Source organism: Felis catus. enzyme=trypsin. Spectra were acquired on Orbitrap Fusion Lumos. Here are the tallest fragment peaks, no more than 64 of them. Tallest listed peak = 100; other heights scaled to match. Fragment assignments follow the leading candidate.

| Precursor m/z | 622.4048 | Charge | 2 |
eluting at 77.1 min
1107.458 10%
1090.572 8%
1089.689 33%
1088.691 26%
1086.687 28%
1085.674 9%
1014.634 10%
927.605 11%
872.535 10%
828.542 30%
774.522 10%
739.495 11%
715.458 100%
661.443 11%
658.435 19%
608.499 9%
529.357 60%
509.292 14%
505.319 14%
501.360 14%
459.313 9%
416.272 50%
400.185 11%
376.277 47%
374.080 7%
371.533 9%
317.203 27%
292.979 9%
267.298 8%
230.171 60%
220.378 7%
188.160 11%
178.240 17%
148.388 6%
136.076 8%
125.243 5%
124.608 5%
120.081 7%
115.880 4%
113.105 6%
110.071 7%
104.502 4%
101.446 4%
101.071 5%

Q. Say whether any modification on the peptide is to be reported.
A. Yes. To report: a TMT 6/10/11-plex tag on the N-terminus and a TMT 6/10/11-plex tag on K7.

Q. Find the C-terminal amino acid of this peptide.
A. Lysine, symbol K.

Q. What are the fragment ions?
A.
230.17 → intact tag
317.20 → b1
376.28 → y1
416.27 → b2
501.36 → a3
505.32 → y2
529.36 → b3
715.46 → y4
739.50 → b5
828.54 → y5
927.61 → y6

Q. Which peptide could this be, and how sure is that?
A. [+229.1629]-SVLPIEK[+229.1629] - fairly high, 95%

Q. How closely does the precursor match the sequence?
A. Compared with the calculated m/z (622.4049), the error amounts to -0.2 ppm.

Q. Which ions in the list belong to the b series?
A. b1, b2, b3 and b5.

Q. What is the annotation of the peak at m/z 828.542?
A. At m/z 828.542: y5, corresponding to the last 5 residues (LPIEK), charge 1+.